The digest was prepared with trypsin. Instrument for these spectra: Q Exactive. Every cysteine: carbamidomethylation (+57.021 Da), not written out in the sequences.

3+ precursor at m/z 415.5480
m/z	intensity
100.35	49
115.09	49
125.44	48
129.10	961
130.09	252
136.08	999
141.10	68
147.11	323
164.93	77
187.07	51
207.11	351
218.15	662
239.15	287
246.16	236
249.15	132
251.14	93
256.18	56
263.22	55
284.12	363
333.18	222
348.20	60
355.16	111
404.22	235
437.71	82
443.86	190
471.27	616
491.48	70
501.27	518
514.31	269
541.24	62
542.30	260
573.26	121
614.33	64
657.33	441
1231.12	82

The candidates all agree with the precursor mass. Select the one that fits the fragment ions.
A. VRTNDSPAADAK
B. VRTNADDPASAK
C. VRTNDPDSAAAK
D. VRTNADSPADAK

D, which is VRTNADSPADAK. Series b and y, matched ions: 6 for A, 6 for B, 4 for C and 10 for D.

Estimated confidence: 0.99
Assigned peaks: 129.10 y1-18; 130.09 y1-17; 147.11 y1; 187.07 internal AD; 218.15 y2; 239.15 b2-17; 251.14 y5^2; 256.18 b2; 284.12 internal PAD; 333.18 y3; 355.16 internal PADA; 404.22 y4; 471.27 b4; 501.27 y5; 514.31 a5; 542.30 b5; 657.33 b6